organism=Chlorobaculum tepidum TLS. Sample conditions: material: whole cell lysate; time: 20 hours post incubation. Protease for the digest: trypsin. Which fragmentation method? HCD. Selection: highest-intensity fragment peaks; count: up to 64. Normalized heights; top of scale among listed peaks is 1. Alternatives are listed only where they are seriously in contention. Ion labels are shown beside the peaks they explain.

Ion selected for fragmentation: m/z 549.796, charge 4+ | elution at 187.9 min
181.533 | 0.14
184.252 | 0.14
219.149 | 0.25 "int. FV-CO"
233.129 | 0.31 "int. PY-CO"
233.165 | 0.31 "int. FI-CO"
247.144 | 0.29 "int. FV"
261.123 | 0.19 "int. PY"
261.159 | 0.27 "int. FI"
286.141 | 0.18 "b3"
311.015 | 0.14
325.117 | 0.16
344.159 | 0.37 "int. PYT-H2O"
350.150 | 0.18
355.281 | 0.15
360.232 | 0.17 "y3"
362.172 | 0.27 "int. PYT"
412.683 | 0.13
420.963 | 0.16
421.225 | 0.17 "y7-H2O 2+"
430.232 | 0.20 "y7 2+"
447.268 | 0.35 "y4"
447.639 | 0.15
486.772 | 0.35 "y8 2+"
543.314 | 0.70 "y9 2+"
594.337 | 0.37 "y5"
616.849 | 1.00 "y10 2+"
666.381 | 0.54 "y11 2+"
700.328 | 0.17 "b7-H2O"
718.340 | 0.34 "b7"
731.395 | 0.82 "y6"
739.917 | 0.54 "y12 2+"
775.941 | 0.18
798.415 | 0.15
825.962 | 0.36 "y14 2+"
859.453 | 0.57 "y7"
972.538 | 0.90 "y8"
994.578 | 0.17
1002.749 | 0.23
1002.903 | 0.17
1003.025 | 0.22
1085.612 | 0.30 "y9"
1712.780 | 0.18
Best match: VADPYTAFVFILQHFSGKR (prob. 99%)
PTMs: none; Formula: C105H154N26O26; Theoretical neutral mass: 2195.1528 Da; Backbone bonds with an ion: 12 of 18; From protein: UDP-3-O-acylglucosamine N-acyltransferase (lpxD, Q8KCQ3); Measured neutral mass: 2195.155 Da; Order not fixed by the main ion series: V1-D3, P4-Y5, T6-A7, G17-R19